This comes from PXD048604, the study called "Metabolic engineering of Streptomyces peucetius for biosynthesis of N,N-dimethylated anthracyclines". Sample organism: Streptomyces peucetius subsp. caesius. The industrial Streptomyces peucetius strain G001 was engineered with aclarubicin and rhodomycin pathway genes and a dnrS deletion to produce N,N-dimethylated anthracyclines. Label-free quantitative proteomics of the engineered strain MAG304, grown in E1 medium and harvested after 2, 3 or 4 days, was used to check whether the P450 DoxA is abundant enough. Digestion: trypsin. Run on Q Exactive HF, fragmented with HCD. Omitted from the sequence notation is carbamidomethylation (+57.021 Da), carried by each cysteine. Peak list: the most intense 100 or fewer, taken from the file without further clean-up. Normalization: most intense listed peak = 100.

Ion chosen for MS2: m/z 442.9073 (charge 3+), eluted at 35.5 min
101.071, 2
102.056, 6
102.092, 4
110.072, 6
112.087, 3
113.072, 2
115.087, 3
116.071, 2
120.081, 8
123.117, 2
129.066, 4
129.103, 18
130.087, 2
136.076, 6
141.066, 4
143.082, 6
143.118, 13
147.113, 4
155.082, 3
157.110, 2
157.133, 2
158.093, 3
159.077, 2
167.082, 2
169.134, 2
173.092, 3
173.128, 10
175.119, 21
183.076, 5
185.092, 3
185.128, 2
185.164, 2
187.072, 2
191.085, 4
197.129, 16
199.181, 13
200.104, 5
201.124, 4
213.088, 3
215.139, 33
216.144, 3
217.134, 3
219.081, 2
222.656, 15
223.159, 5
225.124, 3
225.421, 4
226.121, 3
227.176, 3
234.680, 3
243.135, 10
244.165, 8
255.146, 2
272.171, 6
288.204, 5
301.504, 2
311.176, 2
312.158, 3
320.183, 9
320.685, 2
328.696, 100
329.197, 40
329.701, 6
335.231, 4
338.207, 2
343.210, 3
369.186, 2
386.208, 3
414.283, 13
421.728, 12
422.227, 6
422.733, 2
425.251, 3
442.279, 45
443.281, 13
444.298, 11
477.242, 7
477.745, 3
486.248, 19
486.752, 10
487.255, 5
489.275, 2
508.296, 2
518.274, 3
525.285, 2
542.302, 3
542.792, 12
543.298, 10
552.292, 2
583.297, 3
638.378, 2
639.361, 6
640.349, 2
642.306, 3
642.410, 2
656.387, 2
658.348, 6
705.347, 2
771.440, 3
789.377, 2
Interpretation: ELLEADPDRLR
Certainty: 99%
Other contenders: n/a
Matched intensity: 56%; Cleavages seen: 8 of 10; Protein: ROK family protein (OGH68_04140, A0ABY6I177); Position in protein: 347-357; Taxon: Streptomyces peucetius; Measured neutral mass: 1325.700 Da; Order taken from the database: E1-L2, P7-D8
Matched peaks:
102.056	a1
112.087	immonium R-NH3
157.110	y1-H2O
158.093	y1-NH3
159.077	internal AD-CO
175.119	y1
185.092	internal DP-CO
187.072	internal AD
199.181	internal LL-CO
213.088	internal DP
215.139	a2
216.144	a2 M+1
222.656	y3 2+
223.159	y3 2+ M+1
225.124	b2-H2O
227.176	internal LL
243.135	b2
288.204	y2
320.183	y5-NH3 2+
320.685	y5-NH3 2+ M+1
328.696	y5 2+
329.197	y5 2+ M+1
329.701	y5 2+ M+2
338.207	b3-H2O
369.186	internal PDR
386.208	y6 2+
421.728	y7 2+
422.227	y7 2+ M+1
477.242	y8-H2O 2+
477.745	y8-H2O 2+ M+1
486.248	y8 2+
486.752	y8 2+ M+1
487.255	y8 2+ M+2
542.302	y4-NH3
542.792	y9 2+
543.298	y9 2+ M+1
638.378	y5-H2O
639.361	y5-NH3
656.387	y5